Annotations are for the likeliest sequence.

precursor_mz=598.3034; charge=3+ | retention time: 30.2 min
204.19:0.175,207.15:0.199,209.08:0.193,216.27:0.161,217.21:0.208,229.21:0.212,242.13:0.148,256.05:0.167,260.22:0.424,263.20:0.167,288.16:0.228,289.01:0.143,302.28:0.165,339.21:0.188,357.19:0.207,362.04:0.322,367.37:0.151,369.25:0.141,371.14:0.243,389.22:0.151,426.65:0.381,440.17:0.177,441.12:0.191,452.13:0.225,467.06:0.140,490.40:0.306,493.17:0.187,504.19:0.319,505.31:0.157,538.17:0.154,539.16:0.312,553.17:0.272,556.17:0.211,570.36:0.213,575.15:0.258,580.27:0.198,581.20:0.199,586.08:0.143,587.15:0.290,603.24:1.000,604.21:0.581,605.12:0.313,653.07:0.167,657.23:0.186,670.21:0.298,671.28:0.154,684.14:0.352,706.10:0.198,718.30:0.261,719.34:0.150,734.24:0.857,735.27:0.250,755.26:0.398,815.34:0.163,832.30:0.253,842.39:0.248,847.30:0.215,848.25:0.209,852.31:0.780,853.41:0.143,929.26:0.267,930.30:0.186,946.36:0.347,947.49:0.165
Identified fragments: 260.22 y2 +LK; 389.22 y3 +E; 490.40 y4 +T; 718.30 y6 +NN; 832.30 y7 +N; 946.36 y8 +N; 242.13 b2 +KI; 357.19 b3 +D; 504.19 b4 +M(+15.99); 603.24 b5 +V; 302.28 b5^2+; 734.24 b6 +M; 847.30 b7 +I; 538.17 b9^2+ +NN; 371.14 y3-H2O; 719.34 y6 iso1; 735.27 b6 iso1; 947.49 y8 iso1
Peptide: KIDM(+15.99)VMINNNNTELK [favoured, 75%]; or KIDMVM(+15.99)INNNNTELK [outside chance, 25%]
Localization is not certain.
Protein match: Oligopeptide-binding protein OppA (oppA, P24141); Species: Bacillus subtilis

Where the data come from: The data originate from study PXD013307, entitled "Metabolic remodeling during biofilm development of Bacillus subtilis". The biological source of the sample is Bacillus subtilis subsp. subtilis NCIB 3610 = ATCC 6051 = DSM 10. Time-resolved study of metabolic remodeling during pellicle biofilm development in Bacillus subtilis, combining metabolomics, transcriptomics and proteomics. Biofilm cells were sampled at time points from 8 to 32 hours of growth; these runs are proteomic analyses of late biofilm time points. Sample conditions: strain: NCIB 3610; material: pellicle biofilm cells; time: 28 h. Cleaved with trypsin. Fragment ions were generated by HCD. Fragment tolerance: 0.5 m/z.